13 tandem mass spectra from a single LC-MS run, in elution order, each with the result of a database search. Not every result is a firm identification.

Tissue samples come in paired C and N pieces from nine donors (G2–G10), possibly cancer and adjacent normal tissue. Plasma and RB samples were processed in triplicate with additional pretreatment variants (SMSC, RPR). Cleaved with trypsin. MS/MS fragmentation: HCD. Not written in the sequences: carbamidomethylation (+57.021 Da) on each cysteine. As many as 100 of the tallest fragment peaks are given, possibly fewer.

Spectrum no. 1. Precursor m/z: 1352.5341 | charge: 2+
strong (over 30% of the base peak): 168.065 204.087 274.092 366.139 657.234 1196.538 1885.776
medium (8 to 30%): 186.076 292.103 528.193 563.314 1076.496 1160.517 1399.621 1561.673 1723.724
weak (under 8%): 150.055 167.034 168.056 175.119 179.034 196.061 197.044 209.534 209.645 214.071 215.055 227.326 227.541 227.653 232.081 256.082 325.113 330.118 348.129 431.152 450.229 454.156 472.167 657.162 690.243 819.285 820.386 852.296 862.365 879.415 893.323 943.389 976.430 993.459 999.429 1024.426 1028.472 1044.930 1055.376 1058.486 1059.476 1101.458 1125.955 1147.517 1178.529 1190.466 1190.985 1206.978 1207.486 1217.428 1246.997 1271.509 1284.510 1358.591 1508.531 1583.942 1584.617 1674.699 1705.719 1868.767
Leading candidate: N[Glycan:HexNAc3Hex5NeuAc1]NSDISSTR
Est. probability: 90%
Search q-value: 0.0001
Residues the ladder does not order: N2-D4, S6-T8
Annotation:
175.119 → y_1
450.229 → y_4
563.314 → y_5
879.415 → y_8
431.152 → b_4
168.065 → HexNAc-2H2O
186.076 → HexNAc-H2O
204.087 → HexNAc
274.092 → NeuAc-H2O
292.103 → NeuAc
366.139 → HexHexNAc
528.193 → Hex2HexNAc
657.234 → HexHexNAcNeuAc
862.365 → Y4²⁺
943.389 → Y5²⁺
993.459 → Y0
1196.538 → Y1
1399.621 → Y2
1561.673 → Y3
1723.724 → Y4
1885.776 → Y5

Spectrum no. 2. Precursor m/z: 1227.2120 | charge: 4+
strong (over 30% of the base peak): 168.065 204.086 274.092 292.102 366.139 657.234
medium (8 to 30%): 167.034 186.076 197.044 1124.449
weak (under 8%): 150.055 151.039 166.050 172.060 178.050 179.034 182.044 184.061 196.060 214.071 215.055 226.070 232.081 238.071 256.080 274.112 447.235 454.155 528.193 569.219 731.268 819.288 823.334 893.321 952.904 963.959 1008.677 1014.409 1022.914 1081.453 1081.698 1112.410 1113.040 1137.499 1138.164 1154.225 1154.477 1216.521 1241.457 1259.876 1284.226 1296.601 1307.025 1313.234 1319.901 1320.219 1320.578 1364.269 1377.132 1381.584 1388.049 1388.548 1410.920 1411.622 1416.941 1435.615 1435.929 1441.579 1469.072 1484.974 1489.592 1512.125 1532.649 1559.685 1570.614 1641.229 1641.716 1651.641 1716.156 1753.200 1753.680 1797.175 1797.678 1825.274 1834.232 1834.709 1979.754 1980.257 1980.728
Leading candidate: ISN[Glycan:HexNAc5Hex6NeuAc3]SSDTVECECSENWK
Est. probability: 90%
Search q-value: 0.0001
Residues the ladder does not order: I1-D6, T7-V8, C10-E11, C12-E14, N15-K17
Annotation:
447.235 → y_3
823.334 → y_6
1112.410 → y_8
1241.457 → y_9
1441.579 → y_11
168.065 → HexNAc-2H2O
186.076 → HexNAc-H2O
204.086 → HexNAc
274.092 → NeuAc-H2O
292.102 → NeuAc
366.139 → HexHexNAc
528.193 → Hex2HexNAc
657.234 → HexHexNAcNeuAc
1022.914 → Y0²⁺
1124.449 → Y1²⁺
1307.025 → Y3²⁺
1388.049 → Y4²⁺
1469.072 → Y5²⁺
1388.548 → Y4²⁺ M+1

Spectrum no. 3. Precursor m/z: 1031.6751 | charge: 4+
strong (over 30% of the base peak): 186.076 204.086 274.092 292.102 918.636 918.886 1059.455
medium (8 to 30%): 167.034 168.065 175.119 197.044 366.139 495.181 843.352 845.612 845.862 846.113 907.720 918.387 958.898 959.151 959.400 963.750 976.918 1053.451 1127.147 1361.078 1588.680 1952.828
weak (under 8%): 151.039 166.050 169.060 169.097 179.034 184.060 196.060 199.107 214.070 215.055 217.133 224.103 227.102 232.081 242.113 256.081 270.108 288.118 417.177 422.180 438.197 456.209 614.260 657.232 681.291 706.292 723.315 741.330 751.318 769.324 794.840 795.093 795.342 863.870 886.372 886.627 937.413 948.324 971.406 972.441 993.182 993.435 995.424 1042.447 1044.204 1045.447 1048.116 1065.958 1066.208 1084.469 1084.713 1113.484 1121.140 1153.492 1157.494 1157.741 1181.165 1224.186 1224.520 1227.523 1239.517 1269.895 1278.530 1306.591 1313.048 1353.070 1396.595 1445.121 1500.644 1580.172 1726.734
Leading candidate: EGTPAPFGDQSHPEPESWNAAQHCQQDR, carrying O-linked sugar of composition HexNAc1Hex1NeuAc2 (+947.323 Da) at an undetermined site
Est. probability: 90%
Annotation:
175.119 → y_1
706.292 → y_5
843.352 → y_6
422.180 → y_6²⁺
971.406 → y_7
1042.447 → y_8
1113.484 → y_9
1227.523 → y_10
1500.644 → y_12
1726.734 → y_14
863.870 → y_14²⁺
1952.828 → y_16
976.918 → y_16²⁺
1045.447 → y_17²⁺
1361.078 → y_23²⁺
907.720 → y_23³⁺
1396.595 → y_24²⁺
1445.121 → y_25²⁺
963.750 → y_25³⁺
288.118 → b_3
456.209 → b_5
1224.520 → b_12
169.060 → b_2-H2O
270.108 → b_3-H2O
438.197 → b_5-H2O
168.065 → HexNAc-2H2O
186.076 → HexNAc-H2O
204.086 → HexNAc
274.092 → NeuAc-H2O
292.102 → NeuAc
366.139 → HexHexNAc
657.232 → HexHexNAcNeuAc
794.840 → Y0⁴⁺
845.612 → Y1⁴⁺
1127.147 → Y1³⁺
1588.680 → Y0²⁺
169.097 → int. PA
199.107 → int. TP
227.102 → int. PE
417.177 → int. PFGD
614.260 → int. PESWN
795.093 → Y0⁴⁺ M+1
795.342 → Y0⁴⁺ M+2
845.862 → Y1⁴⁺ M+1
846.113 → Y1⁴⁺ M+2

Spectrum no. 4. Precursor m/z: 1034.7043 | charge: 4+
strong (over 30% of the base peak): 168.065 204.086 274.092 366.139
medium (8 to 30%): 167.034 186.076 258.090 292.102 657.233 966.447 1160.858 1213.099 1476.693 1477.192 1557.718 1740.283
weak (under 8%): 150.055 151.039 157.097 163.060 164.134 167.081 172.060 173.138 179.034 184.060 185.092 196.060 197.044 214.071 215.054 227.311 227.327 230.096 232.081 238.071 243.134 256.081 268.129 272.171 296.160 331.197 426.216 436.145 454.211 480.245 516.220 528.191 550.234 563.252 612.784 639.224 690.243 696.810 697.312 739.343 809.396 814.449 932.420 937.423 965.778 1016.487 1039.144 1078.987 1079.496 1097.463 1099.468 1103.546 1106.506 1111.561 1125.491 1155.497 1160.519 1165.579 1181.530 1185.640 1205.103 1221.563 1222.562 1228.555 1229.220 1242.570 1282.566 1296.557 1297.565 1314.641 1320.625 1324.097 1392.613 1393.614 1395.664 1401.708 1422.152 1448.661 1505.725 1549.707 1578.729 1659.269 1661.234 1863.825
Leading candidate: LETTVN[Glycan:HexNAc4Hex5NeuAc1]YTDSQRPICLPSK
Est. probability: 90%
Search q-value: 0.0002
Residues the ladder does not order: L1-E2, T3-Y7, T8-D9, S10-R12, I14-L16, P17-K19
Annotation:
331.197 → y_3
814.449 → y_7
1185.640 → y_10
1401.708 → y_12
243.134 → b_2
1505.725 → b_13
157.097 → y_3-H2O²⁺
1106.506 → b_10-H2O
168.065 → HexNAc-2H2O
186.076 → HexNAc-H2O
204.086 → HexNAc
274.092 → NeuAc-H2O
292.102 → NeuAc
366.139 → HexHexNAc
528.191 → Hex2HexNAc
657.233 → HexHexNAcNeuAc
1111.561 → Y0²⁺
1213.099 → Y1²⁺
1314.641 → Y2²⁺
1395.664 → Y3²⁺
1476.693 → Y4²⁺
1557.718 → Y5²⁺
167.081 → int. PS-H2O
185.092 → int. PS
1477.192 → Y4²⁺ M+1

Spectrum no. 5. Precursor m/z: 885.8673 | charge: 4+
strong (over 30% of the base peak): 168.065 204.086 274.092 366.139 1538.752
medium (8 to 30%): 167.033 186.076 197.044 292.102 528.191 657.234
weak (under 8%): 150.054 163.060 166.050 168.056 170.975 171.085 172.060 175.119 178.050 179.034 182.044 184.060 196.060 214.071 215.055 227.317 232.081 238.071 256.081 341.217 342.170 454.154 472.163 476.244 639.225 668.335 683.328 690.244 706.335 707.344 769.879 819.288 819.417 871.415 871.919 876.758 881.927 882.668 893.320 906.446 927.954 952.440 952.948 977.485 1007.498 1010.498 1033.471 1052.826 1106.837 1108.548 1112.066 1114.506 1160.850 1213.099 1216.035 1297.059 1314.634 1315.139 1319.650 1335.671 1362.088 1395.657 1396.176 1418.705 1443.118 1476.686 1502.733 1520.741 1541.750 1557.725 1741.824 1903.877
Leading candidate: N[Glycan:HexNAc4Hex5NeuAc2]LTTSLTESVDR
Est. probability: 90%
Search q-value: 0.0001
Residues the ladder does not order: N1-L2, T7-E8, S9-D11
Annotation:
175.119 → y_1
476.244 → y_4
706.335 → y_6
819.417 → y_7
906.446 → y_8
1007.498 → y_9
1108.548 → y_10
168.065 → HexNAc-2H2O
186.076 → HexNAc-H2O
204.086 → HexNAc
274.092 → NeuAc-H2O
292.102 → NeuAc
366.139 → HexHexNAc
528.191 → Hex2HexNAc
657.234 → HexHexNAcNeuAc
668.335 → Y0²⁺
769.879 → Y1²⁺
871.415 → Y2²⁺
952.440 → Y3²⁺
1033.471 → Y4²⁺
1114.506 → Y5²⁺
1335.671 → Y0
1538.752 → Y1
1741.824 → Y2
1903.877 → Y3
871.919 → Y2²⁺ M+1
952.948 → Y3²⁺ M+1

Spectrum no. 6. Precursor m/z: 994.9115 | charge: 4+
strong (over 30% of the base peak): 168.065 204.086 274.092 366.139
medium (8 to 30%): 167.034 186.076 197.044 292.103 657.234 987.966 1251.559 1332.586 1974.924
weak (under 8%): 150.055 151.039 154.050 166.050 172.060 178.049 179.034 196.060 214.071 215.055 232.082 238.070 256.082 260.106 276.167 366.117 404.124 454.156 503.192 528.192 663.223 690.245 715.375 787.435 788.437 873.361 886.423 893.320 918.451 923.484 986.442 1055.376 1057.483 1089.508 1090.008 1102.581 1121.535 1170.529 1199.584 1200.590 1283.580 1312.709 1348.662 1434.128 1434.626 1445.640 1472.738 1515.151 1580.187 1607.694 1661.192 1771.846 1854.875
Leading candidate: VCQDCPLLAPLN[Glycan:HexNAc4Hex5NeuAc2]DTR
Est. probability: 90%
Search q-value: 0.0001
Residues the ladder does not order: V1-C2, Q3-D4, P6-L7, P10-D13, T14-R15
Annotation:
276.167 → y_2
715.375 → y_6
260.106 → b_2
503.192 → b_4
663.223 → b_5
873.361 → b_7
986.442 → b_8
1057.483 → b_9
168.065 → HexNAc-2H2O
186.076 → HexNAc-H2O
204.086 → HexNAc
274.092 → NeuAc-H2O
292.103 → NeuAc
366.139 → HexHexNAc
528.192 → Hex2HexNAc
657.234 → HexHexNAcNeuAc
886.423 → Y0²⁺
987.966 → Y1²⁺
1089.508 → Y2²⁺
1170.529 → Y3²⁺
1251.559 → Y4²⁺
1332.586 → Y5²⁺
1771.846 → Y0
1974.924 → Y1
404.124 → int. CQD
1090.008 → Y2²⁺ M+1

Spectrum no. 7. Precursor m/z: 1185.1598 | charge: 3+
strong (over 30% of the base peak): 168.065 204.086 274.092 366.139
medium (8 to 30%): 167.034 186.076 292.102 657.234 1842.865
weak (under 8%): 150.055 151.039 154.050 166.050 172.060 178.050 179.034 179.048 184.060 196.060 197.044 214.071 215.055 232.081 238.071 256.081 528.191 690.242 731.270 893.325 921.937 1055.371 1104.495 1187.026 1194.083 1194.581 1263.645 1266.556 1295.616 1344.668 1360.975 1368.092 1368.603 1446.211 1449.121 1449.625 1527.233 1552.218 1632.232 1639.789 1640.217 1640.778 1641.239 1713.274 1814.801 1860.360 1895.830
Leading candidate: not identified

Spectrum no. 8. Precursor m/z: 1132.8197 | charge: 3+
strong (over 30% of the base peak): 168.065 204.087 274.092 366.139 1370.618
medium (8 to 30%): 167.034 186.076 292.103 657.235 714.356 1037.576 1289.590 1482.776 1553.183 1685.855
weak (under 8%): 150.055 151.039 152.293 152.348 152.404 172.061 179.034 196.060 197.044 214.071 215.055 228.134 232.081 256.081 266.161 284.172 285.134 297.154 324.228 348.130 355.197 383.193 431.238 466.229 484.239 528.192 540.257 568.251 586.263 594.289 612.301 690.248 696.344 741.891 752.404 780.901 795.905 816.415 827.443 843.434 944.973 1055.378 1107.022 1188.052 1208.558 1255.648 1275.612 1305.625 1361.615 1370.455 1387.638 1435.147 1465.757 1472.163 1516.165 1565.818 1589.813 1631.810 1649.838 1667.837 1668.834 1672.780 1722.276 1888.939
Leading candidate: N[Glycan:HexNAc4Hex5NeuAc1]LSMPLLPADFHK
Est. probability: 90%
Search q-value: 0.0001
Residues the ladder does not order: N1-L2, S3-M4, P5-L6, P8-D10, H12-K13
Annotation:
284.172 → y_2
431.238 → y_3
714.356 → y_6
827.443 → y_7
1037.576 → y_9
1255.648 → y_11
228.134 → b_2
266.161 → y_2-H2O
696.344 → y_6-H2O
297.154 → b_3-H2O
752.404 → b_7-NH3
168.065 → HexNAc-2H2O
186.076 → HexNAc-H2O
204.087 → HexNAc
274.092 → NeuAc-H2O
292.103 → NeuAc
366.139 → HexHexNAc
528.192 → Hex2HexNAc
657.235 → HexHexNAcNeuAc
741.891 → Y0²⁺
843.434 → Y1²⁺
944.973 → Y2²⁺
1107.022 → Y4²⁺
1188.052 → Y5²⁺
1482.776 → Y0
1685.855 → Y1
1888.939 → Y2
285.134 → int. FH
324.228 → int. PLL
568.251 → int. PADFH

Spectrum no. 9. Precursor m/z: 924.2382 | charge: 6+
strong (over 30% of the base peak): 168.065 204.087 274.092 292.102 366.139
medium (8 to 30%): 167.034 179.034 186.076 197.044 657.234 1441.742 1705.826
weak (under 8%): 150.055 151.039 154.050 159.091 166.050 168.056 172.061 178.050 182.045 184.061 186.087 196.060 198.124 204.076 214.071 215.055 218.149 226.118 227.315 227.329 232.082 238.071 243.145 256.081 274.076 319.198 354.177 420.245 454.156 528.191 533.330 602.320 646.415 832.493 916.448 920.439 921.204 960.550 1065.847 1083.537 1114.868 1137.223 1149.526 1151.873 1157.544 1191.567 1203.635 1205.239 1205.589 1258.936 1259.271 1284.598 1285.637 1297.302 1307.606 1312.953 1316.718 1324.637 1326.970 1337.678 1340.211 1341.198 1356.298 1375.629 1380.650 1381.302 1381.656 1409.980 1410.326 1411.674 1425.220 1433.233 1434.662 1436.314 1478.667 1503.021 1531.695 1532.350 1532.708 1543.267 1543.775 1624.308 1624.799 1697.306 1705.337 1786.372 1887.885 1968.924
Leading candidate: MVSHHN[Glycan:HexNAc5Hex6NeuAc3]LTTGATLINEQWLLTTAK
Est. probability: 90%
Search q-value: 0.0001
Residues the ladder does not order: M1-T8, T9-L13, N15-E16, A23-K24
Annotation:
218.149 → y_2
319.198 → y_3
420.245 → y_4
533.330 → y_5
646.415 → y_6
832.493 → y_7
960.550 → y_8
1203.635 → y_10
602.320 → y_10²⁺
1316.718 → y_11
920.439 → b_8
168.065 → HexNAc-2H2O
186.076 → HexNAc-H2O
204.087 → HexNAc
274.092 → NeuAc-H2O
292.102 → NeuAc
366.139 → HexHexNAc
528.191 → Hex2HexNAc
657.234 → HexHexNAcNeuAc
1137.223 → Y4³⁺
1441.742 → Y1²⁺
1543.267 → Y2²⁺
1624.308 → Y3²⁺
1705.337 → Y4²⁺
159.091 → imm W
1543.775 → Y2²⁺ M+1
1624.799 → Y3²⁺ M+1
1705.826 → Y4²⁺ M+1

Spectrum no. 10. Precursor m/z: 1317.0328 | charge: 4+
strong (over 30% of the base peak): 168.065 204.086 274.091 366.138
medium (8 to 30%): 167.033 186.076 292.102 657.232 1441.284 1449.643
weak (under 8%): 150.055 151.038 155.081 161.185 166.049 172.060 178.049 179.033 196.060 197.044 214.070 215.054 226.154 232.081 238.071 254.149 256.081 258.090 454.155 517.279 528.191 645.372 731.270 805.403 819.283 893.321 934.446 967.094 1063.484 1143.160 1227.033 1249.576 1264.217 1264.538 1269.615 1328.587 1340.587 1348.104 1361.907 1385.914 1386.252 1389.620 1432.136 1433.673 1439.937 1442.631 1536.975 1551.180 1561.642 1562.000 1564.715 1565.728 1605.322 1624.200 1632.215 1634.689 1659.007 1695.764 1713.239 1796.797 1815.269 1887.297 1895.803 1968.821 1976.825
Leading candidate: ELPGVCN[Glycan:HexNAc5Hex6NeuAc2]ETMMALWEECKPCLK
Est. probability: 90%
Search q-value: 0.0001
Residues the ladder does not order: E1-L2, P3-E8, A12-L13, P19-K22
Annotation:
517.279 → y_4
645.372 → y_5
805.403 → y_6
934.446 → y_7
1063.484 → y_8
1249.576 → y_9
1433.673 → y_11
1564.715 → y_12
1695.764 → y_13
1796.797 → y_14
1227.033 → y_20²⁺
168.065 → HexNAc-2H2O
186.076 → HexNAc-H2O
204.086 → HexNAc
274.091 → NeuAc-H2O
292.102 → NeuAc
366.138 → HexHexNAc
528.191 → Hex2HexNAc
657.232 → HexHexNAcNeuAc
1348.104 → Y0²⁺
1449.643 → Y1²⁺
1551.180 → Y2²⁺
1632.215 → Y3²⁺
1713.239 → Y4²⁺
155.081 → int. PG
226.154 → int. KP
254.149 → int. PGV
258.090 → int. PC
1565.728 → y_12 M+1

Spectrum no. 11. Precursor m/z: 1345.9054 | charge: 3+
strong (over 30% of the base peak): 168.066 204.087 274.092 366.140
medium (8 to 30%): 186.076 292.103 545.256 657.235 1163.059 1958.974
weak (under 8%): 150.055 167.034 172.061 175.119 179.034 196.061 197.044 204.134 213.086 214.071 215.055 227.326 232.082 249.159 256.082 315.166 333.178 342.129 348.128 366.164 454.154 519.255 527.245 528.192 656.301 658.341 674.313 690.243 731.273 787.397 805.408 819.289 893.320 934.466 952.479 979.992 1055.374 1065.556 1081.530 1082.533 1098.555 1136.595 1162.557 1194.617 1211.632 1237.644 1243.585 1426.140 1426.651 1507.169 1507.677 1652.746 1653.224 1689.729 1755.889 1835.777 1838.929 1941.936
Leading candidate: YLGN[Glycan:HexNAc5Hex6NeuAc1]ATAIFFLPDEGK with an M+1 precursor
Est. probability: 90%
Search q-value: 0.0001
Residues the ladder does not order: Y1-A5, P12-D13, G15-K16
Annotation:
204.134 → y_2
333.178 → y_3
545.256 → y_5
658.341 → y_6
805.408 → y_7
952.479 → y_8
1065.556 → y_9
1136.595 → y_10
1237.644 → y_11
519.255 → b_5
1098.555 → b_10
1211.632 → b_11
315.166 → y_3-H2O
527.245 → y_5-H2O
674.313 → b_7-NH3
787.397 → b_8-NH3
934.466 → b_9-NH3
1081.530 → b_10-NH3
1194.617 → b_11-NH3
249.159 → a_2
168.066 → HexNAc-2H2O
186.076 → HexNAc-H2O
204.087 → HexNAc
274.092 → NeuAc-H2O
292.103 → NeuAc
366.140 → HexHexNAc
528.192 → Hex2HexNAc
657.235 → HexHexNAcNeuAc
979.992 → Y1²⁺
1162.557 → Y3²⁺
1243.585 → Y4²⁺
1755.889 → Y0
1958.974 → Y1
213.086 → int. PD
342.129 → int. PDE
1082.533 → b_10-NH3 M+1
1163.059 → Y3²⁺ M+1

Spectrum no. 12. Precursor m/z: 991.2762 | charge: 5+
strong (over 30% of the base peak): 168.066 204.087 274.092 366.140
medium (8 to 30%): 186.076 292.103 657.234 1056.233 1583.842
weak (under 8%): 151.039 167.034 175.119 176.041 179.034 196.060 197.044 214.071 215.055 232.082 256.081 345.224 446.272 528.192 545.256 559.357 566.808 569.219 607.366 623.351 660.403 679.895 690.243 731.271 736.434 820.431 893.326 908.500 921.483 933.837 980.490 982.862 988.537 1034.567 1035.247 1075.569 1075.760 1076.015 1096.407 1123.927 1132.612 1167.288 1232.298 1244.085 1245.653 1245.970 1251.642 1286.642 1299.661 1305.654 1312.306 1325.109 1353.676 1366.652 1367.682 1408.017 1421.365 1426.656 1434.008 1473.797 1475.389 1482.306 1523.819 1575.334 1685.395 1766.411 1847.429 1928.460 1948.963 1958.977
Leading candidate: LSLHRPALEDLLLGSEANLTCTLTGLR plus an N-glycan near 1988 Da; its composition is open, taking the precursor as the M+1 isotope peak
Est. probability: 90%
Annotation:
175.119 → y_1
345.224 → y_3
446.272 → y_4
559.357 → y_5
660.403 → y_6
820.431 → y_7
921.483 → y_8
1034.567 → y_9
607.366 → b_5
1132.612 → b_10
566.808 → b_10²⁺
623.351 → b_11²⁺
679.895 → b_12²⁺
736.434 → b_13²⁺
908.500 → b_17²⁺
168.066 → HexNAc-2H2O
186.076 → HexNAc-H2O
204.087 → HexNAc
366.140 → HexHexNAc
528.192 → Hex2HexNAc
988.537 → Y0³⁺
1056.233 → Y1³⁺
1123.927 → Y2³⁺
1482.306 → Y0²⁺
1583.842 → Y1²⁺
1685.395 → Y2²⁺
1766.411 → Y3²⁺
1847.429 → Y4²⁺
1928.460 → Y5²⁺

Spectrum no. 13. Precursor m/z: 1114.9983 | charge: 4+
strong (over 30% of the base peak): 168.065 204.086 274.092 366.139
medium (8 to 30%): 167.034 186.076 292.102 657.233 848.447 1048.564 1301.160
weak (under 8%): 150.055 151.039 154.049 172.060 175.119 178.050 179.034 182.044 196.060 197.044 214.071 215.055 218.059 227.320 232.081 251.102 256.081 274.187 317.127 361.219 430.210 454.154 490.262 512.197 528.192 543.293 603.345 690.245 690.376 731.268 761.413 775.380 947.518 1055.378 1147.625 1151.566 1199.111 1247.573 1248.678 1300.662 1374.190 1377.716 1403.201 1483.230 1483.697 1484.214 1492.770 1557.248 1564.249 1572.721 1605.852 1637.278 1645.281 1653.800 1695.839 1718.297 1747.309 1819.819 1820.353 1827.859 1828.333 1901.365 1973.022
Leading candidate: GCVLLSYLN[Glycan:HexNAc4Hex5Fuc1NeuAc1]ETVTVSASLESVR
Est. probability: 90%
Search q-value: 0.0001
Residues the ladder does not order: G1-C2, S6-N9
Annotation:
175.119 → y_1
274.187 → y_2
361.219 → y_3
490.262 → y_4
603.345 → y_5
690.376 → y_6
761.413 → y_7
848.447 → y_8
947.518 → y_9
1048.564 → y_10
1147.625 → y_11
1248.678 → y_12
1377.716 → y_13
218.059 → b_2
317.127 → b_3
430.210 → b_4
543.293 → b_5
775.380 → b_7-H2O
168.065 → HexNAc-2H2O
186.076 → HexNAc-H2O
204.086 → HexNAc
274.092 → NeuAc-H2O
292.102 → NeuAc
366.139 → HexHexNAc
512.197 → HexHexNAcFuc
528.192 → Hex2HexNAc
657.233 → HexHexNAcNeuAc
1199.111 → Y0²⁺
1300.662 → Y1²⁺
1483.230 → Y3²⁺
1564.249 → Y4²⁺
1645.281 → Y5²⁺
251.102 → int. SY
1301.160 → Y1²⁺ M+1